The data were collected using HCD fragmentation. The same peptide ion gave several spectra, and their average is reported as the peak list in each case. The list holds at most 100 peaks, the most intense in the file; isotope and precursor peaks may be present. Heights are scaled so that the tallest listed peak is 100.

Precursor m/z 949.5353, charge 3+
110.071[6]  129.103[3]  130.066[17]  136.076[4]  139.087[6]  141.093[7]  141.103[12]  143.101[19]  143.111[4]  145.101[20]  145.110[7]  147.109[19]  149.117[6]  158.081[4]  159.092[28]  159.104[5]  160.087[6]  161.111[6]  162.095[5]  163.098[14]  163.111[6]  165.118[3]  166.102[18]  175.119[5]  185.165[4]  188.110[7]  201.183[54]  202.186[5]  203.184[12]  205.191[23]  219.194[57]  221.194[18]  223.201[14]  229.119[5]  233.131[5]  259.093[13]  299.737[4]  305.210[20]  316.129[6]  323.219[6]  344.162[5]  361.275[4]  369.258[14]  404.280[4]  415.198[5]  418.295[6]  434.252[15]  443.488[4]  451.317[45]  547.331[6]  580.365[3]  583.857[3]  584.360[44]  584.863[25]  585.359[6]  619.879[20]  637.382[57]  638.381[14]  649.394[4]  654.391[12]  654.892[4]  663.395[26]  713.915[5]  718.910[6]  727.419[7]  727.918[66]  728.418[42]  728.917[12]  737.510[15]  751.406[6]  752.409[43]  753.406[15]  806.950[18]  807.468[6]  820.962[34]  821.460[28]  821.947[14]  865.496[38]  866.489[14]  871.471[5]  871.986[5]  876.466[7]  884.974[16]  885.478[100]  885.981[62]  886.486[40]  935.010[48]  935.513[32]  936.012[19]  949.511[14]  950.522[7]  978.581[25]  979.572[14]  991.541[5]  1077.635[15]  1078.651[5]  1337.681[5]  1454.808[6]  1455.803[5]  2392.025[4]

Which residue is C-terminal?
It is lysine (K).

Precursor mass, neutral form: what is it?
Using (m/z − 1.00728) × 3, the mass is 2845.584 Da.

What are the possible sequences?
(itraq8)-K(itraq8)LTTDASEWEVLLDGEK(itraq8)
Match confidence: secure, 99%

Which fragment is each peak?
451.317: y1, 580.365: y2, 637.382: y3, 752.409: y4, 865.496: y5, 978.581: y6, 1077.635: y7, 737.510: b1, 369.258: b1 2+, 584.360: b5 2+, 619.879: b6 2+, 663.395: b7 2+, 1454.808: b8, 727.918: b8 2+, 820.962: b9 2+, 885.478: b10 2+, 935.010: b11 2+, 991.541: b12 2+, 654.391: b7-H2O 2+, 718.910: b8-H2O 2+, 876.466: b10-H2O 2+, 229.119: int. EV, 316.129: int. EW, 415.198: int. WEV, 159.092: immonium W, 305.210: tag ion, 584.863: b5 2+ 13C, 585.359: b5 2+ 13C2, 638.381: y3 13C, 654.892: b7-H2O 2+ 13C, 728.418: b8 2+ 13C, 728.917: b8 2+ 13C2, 753.406: y4 13C, 821.460: b9 2+ 13C, 866.489: y5 13C, 885.981: b10 2+ 13C, 886.486: b10 2+ 13C2, 935.513: b11 2+ 13C, 936.012: b11 2+ 13C2, 979.572: y6 13C, 1078.651: y7 13C, 1455.803: b8 13C

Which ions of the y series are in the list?
y1, y2, y3, y4, y5, y6 and y7.

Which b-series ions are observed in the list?
b1, b5, b6, b7, b8, b9, b10, b11 and b12.